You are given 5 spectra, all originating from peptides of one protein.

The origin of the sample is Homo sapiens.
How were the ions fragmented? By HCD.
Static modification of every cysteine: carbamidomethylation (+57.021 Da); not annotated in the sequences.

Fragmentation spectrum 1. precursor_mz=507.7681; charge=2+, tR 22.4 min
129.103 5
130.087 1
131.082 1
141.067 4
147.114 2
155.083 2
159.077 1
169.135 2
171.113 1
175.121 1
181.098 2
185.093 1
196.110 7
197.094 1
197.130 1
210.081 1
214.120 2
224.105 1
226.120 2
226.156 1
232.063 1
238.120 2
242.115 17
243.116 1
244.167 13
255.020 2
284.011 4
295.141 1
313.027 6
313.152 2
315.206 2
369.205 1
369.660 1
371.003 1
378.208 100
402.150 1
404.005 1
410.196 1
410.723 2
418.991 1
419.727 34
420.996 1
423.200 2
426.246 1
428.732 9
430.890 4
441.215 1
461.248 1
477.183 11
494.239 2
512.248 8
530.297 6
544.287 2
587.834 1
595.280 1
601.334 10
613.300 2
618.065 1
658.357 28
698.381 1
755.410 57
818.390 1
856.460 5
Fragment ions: 378.208 y8++ | 755.410 y8+ | 419.727 y9-H2O++ | 658.357 y7+ | 242.115 b3-H2O+ | 244.167 y2+ | 601.334 y6+ | 428.732 y9++ | 512.248 internal PGASQA | 530.297 y5+ | 129.103 y1-H2O+ | 856.460 y9+ | 141.067 b2-H2O+ | 147.114 y1+ | 315.206 y3+ | 226.120 internal PGA | 155.083 internal PG | 313.152 internal PGAS | 159.077 b2+ | 131.082 a2+ | 226.156 y2-H2O+ | 441.215 internal PGASQ | 369.205 y8-H2O++ | 130.087 y1-NH3+
Match: GTTPGASQAPK
Confidence in the match: 0.99

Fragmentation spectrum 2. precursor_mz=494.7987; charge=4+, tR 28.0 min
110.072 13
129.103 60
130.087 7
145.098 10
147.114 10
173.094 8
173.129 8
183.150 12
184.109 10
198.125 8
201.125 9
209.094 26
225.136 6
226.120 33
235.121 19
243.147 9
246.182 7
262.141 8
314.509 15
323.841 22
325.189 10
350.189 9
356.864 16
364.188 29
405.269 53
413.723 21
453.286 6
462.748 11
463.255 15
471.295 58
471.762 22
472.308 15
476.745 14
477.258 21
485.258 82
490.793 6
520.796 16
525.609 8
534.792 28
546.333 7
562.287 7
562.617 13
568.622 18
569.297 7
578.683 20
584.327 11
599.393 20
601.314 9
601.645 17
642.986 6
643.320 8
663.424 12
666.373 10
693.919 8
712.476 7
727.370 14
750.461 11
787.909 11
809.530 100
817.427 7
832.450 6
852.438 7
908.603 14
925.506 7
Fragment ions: 809.530 y7+ | 485.258 b9++ | 129.103 y1-H2O+ | 471.295 y4+ | 405.269 y7++ | 226.120 b2-NH3+ | 534.792 b10++ | 323.841 b9+++ | 477.258 b4+ | 599.393 y5+ | 578.683 y16+++ | 235.121 internal PH | 356.864 b10+++ | 476.745 b9-NH3++ | 908.603 y8+ | 110.072 imm. H | 663.424 internal PIKPQV | 750.461 y14++ | 584.327 b11++ | 147.114 y1+ | 325.189 internal PQV | 243.147 b2+ | 693.919 y13++ | 246.182 y2+ | 712.476 y6+ | 546.333 y15+++ | 130.087 y1-NH3+ | 225.136 b2-H2O+ | 453.286 y4-H2O+ | 832.450 b8+
Match: NKPHLANGHVVPIKPQVK
Confidence in the match: 0.99

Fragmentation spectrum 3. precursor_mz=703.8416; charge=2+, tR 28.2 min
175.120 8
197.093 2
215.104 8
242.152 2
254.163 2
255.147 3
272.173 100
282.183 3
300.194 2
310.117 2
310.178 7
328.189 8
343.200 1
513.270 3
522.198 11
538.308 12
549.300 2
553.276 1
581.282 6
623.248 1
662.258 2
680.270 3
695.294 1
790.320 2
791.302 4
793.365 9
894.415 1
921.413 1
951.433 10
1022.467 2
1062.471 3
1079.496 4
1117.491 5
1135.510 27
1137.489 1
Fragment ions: 272.173 y2+ | 1135.510 b11+ | 522.198 internal PDHGD | 951.433 y9+ | 793.365 y7+ | 215.104 b2+ | 175.120 y1+ | 328.189 b3+ | 310.178 b3-H2O+ | 581.282 y5+ | 1117.491 b11-H2O+ | 1079.496 y10+ | 1062.471 y10-NH3+ | 513.270 b5+ | 255.147 y2-NH3+ | 300.194 a3+ | 242.152 internal LQ | 310.117 internal DHG | 197.093 b2-H2O+ | 254.163 y2-H2O+ | 894.415 y8+ | 343.200 internal TLQ
Match: (+42.01)-ATLQGTPDHGDPR
Confidence in the match: 0.99

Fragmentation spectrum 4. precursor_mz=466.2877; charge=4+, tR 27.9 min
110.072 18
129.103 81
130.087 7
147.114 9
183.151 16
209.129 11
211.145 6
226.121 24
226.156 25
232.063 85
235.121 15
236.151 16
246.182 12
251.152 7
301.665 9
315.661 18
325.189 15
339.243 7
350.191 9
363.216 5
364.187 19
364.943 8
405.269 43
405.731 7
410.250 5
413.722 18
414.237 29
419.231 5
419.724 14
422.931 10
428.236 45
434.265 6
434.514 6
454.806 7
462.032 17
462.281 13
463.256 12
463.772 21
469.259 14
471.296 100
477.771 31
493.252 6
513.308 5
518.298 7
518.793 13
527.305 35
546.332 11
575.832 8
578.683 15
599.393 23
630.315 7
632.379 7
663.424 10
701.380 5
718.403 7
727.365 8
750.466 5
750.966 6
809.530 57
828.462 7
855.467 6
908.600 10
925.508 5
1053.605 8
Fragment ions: 471.296 y4+ | 129.103 y1-H2O+ | 809.530 y7+ | 428.236 b8++ | 405.269 y7++ | 527.305 b10++ | 477.771 b9++ | 226.156 b2+ | 226.121 internal PQ | 599.393 y5+ | 110.072 imm. H | 462.032 precursor-NH3++++ | 236.151 y4++ | 183.151 internal PI-CO | 235.121 internal PH | 578.683 y16+++ | 325.189 internal PQV | 419.724 b8-NH3++ | 469.259 b9-NH3++ | 462.281 precursor-NH3++++ 13C | 518.793 b10-NH3++ | 246.182 y2+ | 546.332 y15+++ | 209.129 b2-NH3+ | 663.424 internal PIKPQV | 908.600 y8+ | 147.114 y1+ | 575.832 b11++ | 1053.605 b10+ | 339.243 internal PIK | 251.152 internal HL | 454.806 y8++ | 518.298 b10-H2O++ | 718.403 b7+ | 632.379 b12++ | 130.087 y1-NH3+ | 434.265 y16++++ | 434.514 y16++++ 13C | 750.966 y14++ 13C | 211.145 internal PI | 855.467 b8+ | 750.466 y14++ | 363.216 b3+ | 419.231 b8-H2O++ | 701.380 b7-NH3+
Match: KPHLANGHVVPIKPQVK
Confidence in the match: 0.99

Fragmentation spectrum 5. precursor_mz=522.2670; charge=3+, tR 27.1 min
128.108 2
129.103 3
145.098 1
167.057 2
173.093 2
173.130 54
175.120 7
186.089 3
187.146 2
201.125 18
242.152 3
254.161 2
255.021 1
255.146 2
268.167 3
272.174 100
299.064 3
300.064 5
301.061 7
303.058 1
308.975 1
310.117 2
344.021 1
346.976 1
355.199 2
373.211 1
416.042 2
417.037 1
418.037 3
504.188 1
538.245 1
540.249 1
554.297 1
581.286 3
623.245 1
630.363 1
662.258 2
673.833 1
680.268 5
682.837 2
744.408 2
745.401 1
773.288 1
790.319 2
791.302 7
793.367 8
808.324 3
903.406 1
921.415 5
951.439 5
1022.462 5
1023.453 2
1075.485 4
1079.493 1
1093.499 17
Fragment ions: 272.174 y2+ | 173.130 a2+ | 201.125 b2+ | 793.367 y7+ | 175.120 y1+ | 951.439 y9+ | 581.286 y5+ | 186.089 internal QG | 242.152 internal LQ | 255.146 y2-NH3+ | 310.117 internal DHG | 173.093 internal AT | 682.837 y13++ | 254.161 y2-H2O+ | 355.199 b4-H2O+ | 1079.493 y10+ | 373.211 b4+ | 540.249 y10++ | 673.833 y13-H2O++ | 145.098 internal AT-CO
Match: TVATLQGTPDHGDPR
Confidence in the match: 0.99

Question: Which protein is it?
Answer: Mitotic interactor and substrate of PLK1 (MISP, Q8IVT2).

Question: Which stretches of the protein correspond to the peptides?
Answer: TVATLQGTPDHGDPR (157-171), ATLQGTPDHGDPR (159-171), GTTPGASQAPK (222-232), NKPHLANGHVVPIKPQVK (235-252), KPHLANGHVVPIKPQVK (236-252).

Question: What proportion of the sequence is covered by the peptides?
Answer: The sequence coverage is 44 of 679 residues, equal to 6%.